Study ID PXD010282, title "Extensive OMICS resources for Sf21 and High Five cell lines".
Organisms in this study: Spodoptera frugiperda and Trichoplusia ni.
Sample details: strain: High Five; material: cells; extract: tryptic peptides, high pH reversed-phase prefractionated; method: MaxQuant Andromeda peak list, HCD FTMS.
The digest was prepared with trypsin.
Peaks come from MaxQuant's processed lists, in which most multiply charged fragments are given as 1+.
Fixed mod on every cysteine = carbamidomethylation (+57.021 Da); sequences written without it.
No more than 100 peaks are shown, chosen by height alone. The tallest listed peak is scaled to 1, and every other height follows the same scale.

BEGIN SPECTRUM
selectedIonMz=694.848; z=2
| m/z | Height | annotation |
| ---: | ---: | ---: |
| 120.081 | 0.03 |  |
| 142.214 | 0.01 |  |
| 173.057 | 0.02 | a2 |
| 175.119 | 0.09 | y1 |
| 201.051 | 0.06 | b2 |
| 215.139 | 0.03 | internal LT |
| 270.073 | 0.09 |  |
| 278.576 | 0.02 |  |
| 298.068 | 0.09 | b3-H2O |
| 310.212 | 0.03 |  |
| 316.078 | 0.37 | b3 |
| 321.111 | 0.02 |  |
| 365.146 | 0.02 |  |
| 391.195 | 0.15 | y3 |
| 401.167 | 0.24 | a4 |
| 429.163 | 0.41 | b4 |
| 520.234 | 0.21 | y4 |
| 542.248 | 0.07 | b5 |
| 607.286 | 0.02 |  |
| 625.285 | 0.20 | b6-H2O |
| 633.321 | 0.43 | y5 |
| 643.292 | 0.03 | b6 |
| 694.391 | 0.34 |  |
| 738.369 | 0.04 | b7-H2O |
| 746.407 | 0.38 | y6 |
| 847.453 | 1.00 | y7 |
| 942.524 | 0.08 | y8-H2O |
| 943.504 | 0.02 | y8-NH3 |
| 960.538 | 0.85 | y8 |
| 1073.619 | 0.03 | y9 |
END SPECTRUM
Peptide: (fo)-DGDILTLLESER (prob. 0.85)
Chemical formula: C58H97N15O24; Explained intensity: 89%; Precursor neutral mass: 1387.681 Da; Order not shown by the fragments: D1-G2, S10-E11